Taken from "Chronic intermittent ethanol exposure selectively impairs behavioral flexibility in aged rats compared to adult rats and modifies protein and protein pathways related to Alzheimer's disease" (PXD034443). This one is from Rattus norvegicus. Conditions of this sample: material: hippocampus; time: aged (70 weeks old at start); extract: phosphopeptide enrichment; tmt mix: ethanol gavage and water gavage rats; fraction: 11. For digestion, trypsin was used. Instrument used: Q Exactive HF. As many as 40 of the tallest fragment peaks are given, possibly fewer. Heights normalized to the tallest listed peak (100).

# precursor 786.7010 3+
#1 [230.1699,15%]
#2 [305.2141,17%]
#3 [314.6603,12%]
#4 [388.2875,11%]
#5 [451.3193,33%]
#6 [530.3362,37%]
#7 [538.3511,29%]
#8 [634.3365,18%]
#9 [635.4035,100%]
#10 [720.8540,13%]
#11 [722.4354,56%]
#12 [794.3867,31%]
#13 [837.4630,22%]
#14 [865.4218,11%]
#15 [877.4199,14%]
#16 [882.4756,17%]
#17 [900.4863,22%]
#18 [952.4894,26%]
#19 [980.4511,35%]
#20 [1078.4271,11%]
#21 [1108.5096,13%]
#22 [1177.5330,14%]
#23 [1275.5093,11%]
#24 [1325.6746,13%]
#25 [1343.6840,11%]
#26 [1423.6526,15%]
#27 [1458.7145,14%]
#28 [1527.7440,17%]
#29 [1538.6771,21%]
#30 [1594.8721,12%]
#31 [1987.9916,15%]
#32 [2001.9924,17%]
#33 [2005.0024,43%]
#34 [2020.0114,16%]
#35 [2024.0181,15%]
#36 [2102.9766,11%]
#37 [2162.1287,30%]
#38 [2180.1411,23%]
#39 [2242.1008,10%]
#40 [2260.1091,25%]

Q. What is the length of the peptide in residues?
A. Residue count: 15.

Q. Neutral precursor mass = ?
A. 2357.081 Da, from (m/z − 1.00728) × 3.

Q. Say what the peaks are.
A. y1 +K(tmtpro) 451.32, y2 +S 538.35, y3 +P 635.40, y4 +S 722.44, y5 +D 837.46, y6 +D 952.49, b2²⁺ +(tmtpro)-RS(ph) 314.66, b6 1078.43, b2-H3PO4 530.34, b4-H3PO4 794.39, b5-H3PO4 865.42, b6-H3PO4 980.45, b7-H3PO4 1108.51, b8-H2O 1275.51, b10-H3PO4 1423.65, b11-H3PO4 1538.68, cleaved tag 305.21

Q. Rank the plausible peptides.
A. (tmtpro)-RS(ph)PS(ph)ADQSLDDSPSK(tmtpro) - confident, 99%

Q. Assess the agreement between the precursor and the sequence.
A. The m/z should be 786.7006 in theory, so the error is +0.6 ppm.

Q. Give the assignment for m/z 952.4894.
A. m/z 952.4894 is identified as y6, representing the last 6 residues (DDSPSK), charge 1+.

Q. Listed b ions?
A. b2 and b6.

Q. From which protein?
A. Potassium voltage-gated channel subfamily KQT member 2 (Kcnq2, O88943), residues 447 to 461 (not unique: other genes encoding it, 1).